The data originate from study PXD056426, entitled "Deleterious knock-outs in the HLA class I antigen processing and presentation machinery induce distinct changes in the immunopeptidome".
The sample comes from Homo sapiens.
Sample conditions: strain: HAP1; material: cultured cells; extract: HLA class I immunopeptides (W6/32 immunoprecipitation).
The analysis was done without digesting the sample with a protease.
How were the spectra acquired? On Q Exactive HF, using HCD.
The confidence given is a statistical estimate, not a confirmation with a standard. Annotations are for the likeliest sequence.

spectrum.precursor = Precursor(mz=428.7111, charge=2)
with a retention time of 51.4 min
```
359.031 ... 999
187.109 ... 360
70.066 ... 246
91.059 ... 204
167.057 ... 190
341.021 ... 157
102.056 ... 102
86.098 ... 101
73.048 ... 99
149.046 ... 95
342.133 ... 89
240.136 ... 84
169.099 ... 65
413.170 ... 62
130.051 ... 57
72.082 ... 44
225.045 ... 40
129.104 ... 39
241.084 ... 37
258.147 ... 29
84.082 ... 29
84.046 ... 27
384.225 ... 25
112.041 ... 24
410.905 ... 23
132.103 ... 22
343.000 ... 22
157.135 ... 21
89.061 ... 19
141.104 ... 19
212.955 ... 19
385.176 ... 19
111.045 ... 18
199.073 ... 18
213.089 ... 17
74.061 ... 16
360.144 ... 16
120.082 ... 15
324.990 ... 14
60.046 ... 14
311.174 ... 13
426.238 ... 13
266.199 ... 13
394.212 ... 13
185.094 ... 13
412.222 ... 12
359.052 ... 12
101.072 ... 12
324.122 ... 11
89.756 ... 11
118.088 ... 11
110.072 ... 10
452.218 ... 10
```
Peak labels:
  187.11 y(2)
  258.15 y(3)
  426.24 y(5)
  130.05 b(1)
  360.14 b(3)
  169.10 y(2)-H2O
  240.14 y(3)-H2O
  311.17 y(4)-H2O
  241.08 b(2)-H2O
  342.13 b(3)-H2O
  413.17 b(4)-H2O
  102.06 a(1)
  60.05 S immonium
  70.07 P immonium
  74.06 T immonium
  84.05 E-H2O immonium
Likeliest peptide: (ac)-SETAPAAPA (99%)
Calculated monoisotopic mass: 855.3974 Da
Matched intensity: 34%
Backbone bonds with an ion: 5 of 8
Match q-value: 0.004
Residues the ladder does not order: E2-T3, P5-A6, P8-A9